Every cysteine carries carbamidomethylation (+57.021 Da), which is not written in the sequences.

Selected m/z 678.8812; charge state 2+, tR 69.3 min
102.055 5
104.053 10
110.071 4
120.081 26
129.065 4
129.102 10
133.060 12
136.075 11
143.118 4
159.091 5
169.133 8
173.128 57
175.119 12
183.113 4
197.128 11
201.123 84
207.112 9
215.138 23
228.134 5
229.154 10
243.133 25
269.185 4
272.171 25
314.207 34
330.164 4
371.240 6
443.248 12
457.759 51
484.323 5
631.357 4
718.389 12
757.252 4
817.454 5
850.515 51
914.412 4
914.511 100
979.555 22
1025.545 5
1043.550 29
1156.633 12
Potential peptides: {"SLIEPVSM(ox)IVPR": 0.99}
Calculated monoisotopic mass: 1355.7483 Da
Share of listed intensity explained: 84%
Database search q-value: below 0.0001
From protein: Coronin-2A (Coro2a, Q8C0P5)
Taxon: Mus musculus
Measured neutral mass: 1355.748 Da
Residues the ladder does not order: S1-L2
Fragment matches:
102.055 → imm. E
104.053 → imm. M
169.133 → int PV-CO
173.128 → a2
175.119 → y1
183.113 → b2-H2O
197.128 → int PV
201.123 → b2
215.138 → int IE-CO
243.133 → int IE
272.171 → y2
314.207 → b3
371.240 → y3
443.248 → b4
457.759 → y8++
484.323 → y4
631.357 → y5
718.389 → y6
817.454 → y7
850.515 → y8-CH4SO
914.511 → y8
979.555 → y9-CH4SO
1025.545 → y9-H2O
1043.550 → y9
1156.633 → y10

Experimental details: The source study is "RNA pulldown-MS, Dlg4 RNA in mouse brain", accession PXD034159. Organism(s): Mus musculus. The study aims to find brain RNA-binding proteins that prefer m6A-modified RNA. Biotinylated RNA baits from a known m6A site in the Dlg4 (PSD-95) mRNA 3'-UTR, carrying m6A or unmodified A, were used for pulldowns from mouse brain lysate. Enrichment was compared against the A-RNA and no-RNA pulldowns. Sample conditions: material: brain lysate; extract: RNA pulldown eluate (biotin elution). The proteins were cleaved with trypsin. MS instrument: Q Exactive HF.